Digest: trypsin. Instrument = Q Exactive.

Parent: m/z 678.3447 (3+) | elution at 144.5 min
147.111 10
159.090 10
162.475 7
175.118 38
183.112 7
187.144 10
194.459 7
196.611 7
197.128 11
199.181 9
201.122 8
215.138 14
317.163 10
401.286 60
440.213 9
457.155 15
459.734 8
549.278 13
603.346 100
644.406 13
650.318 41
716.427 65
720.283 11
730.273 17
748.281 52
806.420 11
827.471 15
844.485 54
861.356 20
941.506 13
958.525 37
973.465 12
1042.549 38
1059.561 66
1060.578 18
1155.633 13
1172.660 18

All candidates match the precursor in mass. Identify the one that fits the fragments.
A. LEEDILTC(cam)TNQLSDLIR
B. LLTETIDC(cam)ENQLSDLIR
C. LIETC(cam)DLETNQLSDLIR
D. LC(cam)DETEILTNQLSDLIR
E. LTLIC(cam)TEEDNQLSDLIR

LC(cam)DETEILTNQLSDLIR, candidate D. Matched b and y ions stand at 7 for A, 6 for B, 7 for C, 9 for D and 7 for E.

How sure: confident
Assigned peaks: 175.118 -> y1 +R, 401.286 -> y3 +LI, 603.346 -> y5 +SD, 716.427 -> y6 +L, 844.485 -> y7 +Q, 958.525 -> y8 +N, 1172.660 -> y10 +LT, 748.281 -> b6, 861.356 -> b7 +I, 941.506 -> y8-NH3, 1042.549 -> y9-NH3, 1155.633 -> y10-NH3, 730.273 -> b6-H2O, 720.283 -> a6, 183.112 -> LS-H2O internal, 187.144 -> LT-CO internal, 197.128 -> LT-H2O internal, 201.122 -> LS internal, 215.138 -> LT internal